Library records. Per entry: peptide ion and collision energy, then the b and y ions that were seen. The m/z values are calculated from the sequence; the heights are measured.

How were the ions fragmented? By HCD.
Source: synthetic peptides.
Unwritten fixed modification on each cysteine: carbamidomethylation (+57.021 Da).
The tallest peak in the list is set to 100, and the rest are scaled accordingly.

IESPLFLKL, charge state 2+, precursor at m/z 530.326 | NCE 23
132.1019|4 [y1]
243.1339|68 [b2]
260.1969|7 [y2]
330.1660|18 [b3]
365.7467|3 [y6²⁺]
373.2809|4 [y3]
409.2627|11 [y7²⁺]
464.7787|2 [b8²⁺]
473.7840|2 [y8²⁺]
520.3494|5 [y4]
633.4334|2 [y5]
687.3712|4 [b6]
730.4861|29 [y6]
800.4553|6 [b7]
817.5182|100 [y7]
928.5502|5 [b8]
946.5608|21 [y8]

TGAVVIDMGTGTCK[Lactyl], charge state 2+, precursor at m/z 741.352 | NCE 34
159.0764|13 [b2]
329.1819|49 [b4]
428.2504|100 [b5]
541.3344|24 [b6]
656.3614|36 [b7]

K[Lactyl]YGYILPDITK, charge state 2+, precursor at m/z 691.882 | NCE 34
147.1128|11 [y1]
248.1605|17 [y2]
287.1658|1 [y5²⁺]
361.2445|14 [y3]
364.1867|20 [b2]
421.2082|36 [b3]
476.2715|4 [y4]
573.3243|100 [y5]
584.2715|6 [b4]
686.4083|30 [y6]
697.3555|2 [b5]
799.4924|20 [y7]
810.4396|1 [b6]
962.5557|7 [y8]
1019.5771|52 [y9]
1182.6405|13 [y10]

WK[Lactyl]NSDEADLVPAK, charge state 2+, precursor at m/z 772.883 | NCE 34
147.1128|26 [y1]
218.1499|13 [y2]
315.2027|100 [y3]
387.2027|18 [b2]
414.2711|12 [y4]
501.2456|3 [b3]
527.3552|5 [y5]
642.3821|3 [y6]
703.3046|1 [b5]
713.4192|4 [y7]
832.3472|2 [b6]
842.4618|4 [y8]
957.4888|6 [y9]
1018.4113|3 [b8]
1044.5208|9 [y10]
1131.4952|2 [b9]
1158.5637|18 [y11]
1358.6798|5 [y12]

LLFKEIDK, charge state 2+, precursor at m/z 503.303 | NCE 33
147.1128|37 [y1]
227.1754|36 [b2]
262.1397|20 [y2]
316.6843|2 [y5²⁺]
374.2438|3 [b3]
375.2238|19 [y3]
390.2185|22 [y6²⁺]
446.7606|26 [y7²⁺]
502.3388|2 [b4]
504.2664|34 [y4]
631.3813|11 [b5]
632.3614|41 [y5]
744.4655|3 [b6]
779.4298|100 [y6]
859.4924|4 [b7]
892.5139|21 [y7]

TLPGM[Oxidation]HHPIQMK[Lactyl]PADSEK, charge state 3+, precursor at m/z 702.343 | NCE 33
147.1128|12 [y1]
215.1390|23 [b2]
275.1294|4 [y5²⁺]
276.1554|4 [y2]
323.6558|5 [y6²⁺]
363.1874|24 [y3]
423.7138|2 [y7²⁺]
478.2144|7 [y4]
549.2515|8 [y5]
630.3048|7 [b11²⁺]
646.3043|100 [y6]
658.3317|8 [y11²⁺]
726.8612|4 [y12²⁺]
730.3629|3 [b12²⁺]
846.4203|16 [y7]
897.4191|10 [y15²⁺]
915.4373|9 [b16²⁺]
945.9455|43 [y16²⁺]
977.4608|18 [y8]
1105.5194|12 [y9]
1218.6035|3 [y10]
1315.6562|40 [y11]
1452.7151|4 [y12]

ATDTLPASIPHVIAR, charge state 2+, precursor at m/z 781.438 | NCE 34
173.0921|6 [b2]
175.1190|16 [y1]
246.1561|2 [y2]
288.1190|5 [b3]
359.2401|3 [y3]
389.1667|17 [b4]
502.2508|4 [b5]
530.8167|6 [y10²⁺]
692.4202|31 [y6]
892.5363|8 [y8]
963.5734|4 [y9]
1060.6262|100 [y10]
1173.7102|3 [y11]

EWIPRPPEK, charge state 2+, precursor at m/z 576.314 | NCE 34
147.1128|8 [y1]
316.1292|24 [b2]
362.2110|10 [y6²⁺]
373.2082|2 [y3]
418.7531|2 [y7²⁺]
429.2133|1 [b3]
470.2609|10 [y4]
626.3621|3 [y5]
682.3671|1 [b5]
723.4148|100 [y6]
836.4988|22 [y7]
876.4727|1 [b7]
1005.5153|3 [b8]

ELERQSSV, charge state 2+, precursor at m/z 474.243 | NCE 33
118.0863|56 [y1]
205.1183|51 [y2]
243.1339|10 [b2]
292.1503|2 [y3]
415.7038|2 [b7²⁺]
528.2776|14 [b4]
576.3100|33 [y5]
656.3362|10 [b5]
705.3526|100 [y6]
743.3682|24 [b6]
818.4366|15 [y7]
830.4003|24 [b7]

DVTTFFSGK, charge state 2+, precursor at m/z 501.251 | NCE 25
204.1343|2 [y2]
215.1026|41 [b2]
291.1663|6 [y3]
316.1503|6 [b3]
394.2029|8 [y7²⁺]
438.2347|9 [y4]
585.3031|19 [y5]
686.3508|25 [y6]
787.3985|100 [y7]